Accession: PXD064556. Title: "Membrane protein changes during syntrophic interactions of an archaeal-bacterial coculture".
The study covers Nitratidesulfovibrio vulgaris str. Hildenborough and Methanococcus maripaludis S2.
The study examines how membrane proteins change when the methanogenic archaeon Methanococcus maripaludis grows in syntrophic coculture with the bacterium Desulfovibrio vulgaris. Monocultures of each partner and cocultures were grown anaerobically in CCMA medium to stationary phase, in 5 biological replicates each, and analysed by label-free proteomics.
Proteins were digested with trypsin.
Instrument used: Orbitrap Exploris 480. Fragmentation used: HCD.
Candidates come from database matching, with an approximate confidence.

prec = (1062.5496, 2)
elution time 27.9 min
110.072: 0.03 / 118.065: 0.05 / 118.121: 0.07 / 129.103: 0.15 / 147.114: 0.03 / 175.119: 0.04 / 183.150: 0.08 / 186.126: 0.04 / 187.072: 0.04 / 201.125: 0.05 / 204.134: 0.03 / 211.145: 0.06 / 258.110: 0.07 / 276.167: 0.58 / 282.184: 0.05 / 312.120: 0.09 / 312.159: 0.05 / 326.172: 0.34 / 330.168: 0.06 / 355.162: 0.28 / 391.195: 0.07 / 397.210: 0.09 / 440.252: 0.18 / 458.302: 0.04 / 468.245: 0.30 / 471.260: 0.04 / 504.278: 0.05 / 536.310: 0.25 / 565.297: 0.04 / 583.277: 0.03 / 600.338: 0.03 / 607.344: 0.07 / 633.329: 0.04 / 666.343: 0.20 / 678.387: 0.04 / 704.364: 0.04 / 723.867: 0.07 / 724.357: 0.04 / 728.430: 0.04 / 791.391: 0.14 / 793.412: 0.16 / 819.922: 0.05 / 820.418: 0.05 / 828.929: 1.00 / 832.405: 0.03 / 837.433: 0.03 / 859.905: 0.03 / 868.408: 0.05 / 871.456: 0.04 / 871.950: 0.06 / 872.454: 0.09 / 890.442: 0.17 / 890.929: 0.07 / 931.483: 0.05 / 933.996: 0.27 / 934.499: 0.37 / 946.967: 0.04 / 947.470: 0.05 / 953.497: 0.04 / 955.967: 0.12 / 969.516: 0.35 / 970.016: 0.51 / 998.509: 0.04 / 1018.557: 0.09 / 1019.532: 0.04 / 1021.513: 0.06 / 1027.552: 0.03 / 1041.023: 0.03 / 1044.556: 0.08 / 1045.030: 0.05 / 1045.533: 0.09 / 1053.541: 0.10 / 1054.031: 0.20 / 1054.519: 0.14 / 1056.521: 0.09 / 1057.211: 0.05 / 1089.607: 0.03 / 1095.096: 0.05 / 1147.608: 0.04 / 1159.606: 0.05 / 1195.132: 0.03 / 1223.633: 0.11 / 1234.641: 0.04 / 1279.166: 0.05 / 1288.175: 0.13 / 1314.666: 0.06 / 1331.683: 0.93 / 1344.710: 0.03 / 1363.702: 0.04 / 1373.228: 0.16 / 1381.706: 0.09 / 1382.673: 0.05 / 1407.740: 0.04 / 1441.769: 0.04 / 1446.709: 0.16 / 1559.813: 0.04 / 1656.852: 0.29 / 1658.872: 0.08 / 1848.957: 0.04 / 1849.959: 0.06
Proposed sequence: ADAPLPLDPSEKVSAEIDTR
Conf.: 0.99
Molecular formula: C91H150N24O34
Calculated monoisotopic mass: 2123.0746 Da
Error: +4.7 ppm
Explained intensity: 71%
Cleavages seen: 17 of 19
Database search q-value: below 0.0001
Protein: Aspartate--tRNA(Asp/Asn) ligase (aspS, Q6LWU0)
Measured neutral mass: 2123.085 Da
Residues whose order the peaks leave open: A1-D2, P9-S10
Matched peaks:
* 175.119 = y1
* 183.150 = internal PL-CO
* 187.072 = b2
* 211.145 = internal PL
* 258.110 = b3
* 276.167 = y2
* 282.184 = internal APL
* 312.159 = internal IDT-H2O
* 326.172 = internal PLD
* 330.168 = internal IDT
* 355.162 = b4
* 391.195 = y3
* 397.210 = internal DAPL
* 440.252 = a5
* 468.245 = b5
* 504.278 = y4
* 536.310 = internal PLPLD
* 565.297 = b6
* 633.329 = y5
* 666.343 = y12++
* 678.387 = b7
* 704.364 = y6
* 723.867 = y13++
* 791.391 = y7
* 793.412 = b8
* 819.922 = y15-H2O++
* 820.418 = y15-NH3++
* 828.929 = y15++
* 872.454 = b9-H2O
* 933.996 = y17++
* 934.499 = y17++ isotope
* 969.516 = y18++
* 970.016 = y18++ isotope
* 1018.557 = y9
* 1053.541 = precursor-H2O++
* 1054.031 = precursor-NH3++
* 1147.608 = y10
* 1234.641 = b12
* 1314.666 = y12-NH3
* 1331.683 = y12
* 1446.709 = y13
* 1559.813 = y14
* 1656.852 = y15
* 1848.957 = b18
* 1849.959 = y17-NH3